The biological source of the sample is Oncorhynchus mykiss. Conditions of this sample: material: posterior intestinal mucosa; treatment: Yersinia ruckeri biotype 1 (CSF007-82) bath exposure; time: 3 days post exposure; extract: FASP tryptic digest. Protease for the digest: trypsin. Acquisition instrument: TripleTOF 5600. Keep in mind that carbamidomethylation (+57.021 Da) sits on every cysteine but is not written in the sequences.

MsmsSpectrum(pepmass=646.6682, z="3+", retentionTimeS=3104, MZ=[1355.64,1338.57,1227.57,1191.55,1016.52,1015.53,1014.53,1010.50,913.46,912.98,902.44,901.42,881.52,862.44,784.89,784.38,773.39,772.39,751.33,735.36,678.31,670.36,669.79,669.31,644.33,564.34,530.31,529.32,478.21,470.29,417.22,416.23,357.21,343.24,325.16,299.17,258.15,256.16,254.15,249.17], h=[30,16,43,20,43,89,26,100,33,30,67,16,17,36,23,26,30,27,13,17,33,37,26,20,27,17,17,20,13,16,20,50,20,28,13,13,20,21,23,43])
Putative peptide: ITGVVIQGCPGADHWVTK (0.90)
Mods: only the fixed ones
Elemental formula: C86H136N24O25S
Theoretical neutral mass: 1936.9829 Da
Precursor error: -0.1 ppm
Explained intensity: 42%
Cleavages seen: 7 of 17
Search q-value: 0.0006
Taxon: Oncorhynchus mykiss
Fragment annotation: 670.36 is y5, 913.46 is y8 +GAD, 1010.50 is y9 +P, 1227.57 is y11 +GC, 1355.64 is y12 +Q, 678.31 is y12++, 784.38 is y14++ +VI, 862.44 is y16++ +GV, 1338.57 is y12-NH3, 669.31 is y12-H2O++, 669.79 is y12-NH3++, 254.15 is b3-H2O, 256.16 is GVV internal, 258.15 is TGV internal, 299.17 is IQG internal, 357.21 is TGVV internal